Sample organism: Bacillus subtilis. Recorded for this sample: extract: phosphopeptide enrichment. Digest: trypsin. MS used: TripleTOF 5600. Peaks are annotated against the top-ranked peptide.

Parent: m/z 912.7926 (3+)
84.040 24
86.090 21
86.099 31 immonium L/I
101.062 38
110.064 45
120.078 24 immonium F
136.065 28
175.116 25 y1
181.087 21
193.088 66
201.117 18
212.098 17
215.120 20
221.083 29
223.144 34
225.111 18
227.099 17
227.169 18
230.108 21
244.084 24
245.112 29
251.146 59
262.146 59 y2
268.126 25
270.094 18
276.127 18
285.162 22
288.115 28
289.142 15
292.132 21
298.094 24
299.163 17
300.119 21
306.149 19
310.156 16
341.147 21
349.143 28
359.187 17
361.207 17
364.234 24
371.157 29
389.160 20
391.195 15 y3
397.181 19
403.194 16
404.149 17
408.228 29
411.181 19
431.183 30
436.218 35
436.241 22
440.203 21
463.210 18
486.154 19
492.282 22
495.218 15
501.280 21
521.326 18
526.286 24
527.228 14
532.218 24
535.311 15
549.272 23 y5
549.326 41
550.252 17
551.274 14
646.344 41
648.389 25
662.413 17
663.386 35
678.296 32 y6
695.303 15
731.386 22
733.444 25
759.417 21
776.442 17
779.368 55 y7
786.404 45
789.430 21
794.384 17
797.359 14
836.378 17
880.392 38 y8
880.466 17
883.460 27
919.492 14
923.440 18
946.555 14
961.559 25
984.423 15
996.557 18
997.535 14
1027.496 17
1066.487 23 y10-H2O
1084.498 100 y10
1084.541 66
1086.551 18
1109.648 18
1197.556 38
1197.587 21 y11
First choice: GYQVGGAIHIIANNMIGFTTESAESR
Confidence: strong
Runners-up: none close
Modifications: none | Monoisotopic mass: 2735.3337 Da | Source protein: 2-oxoglutarate dehydrogenase E1 component (odhA, P23129) | Protein positions: 383-408 | Species: Bacillus subtilis | Order not shown by the fragments: G1-M15, G17-F18, S22-A23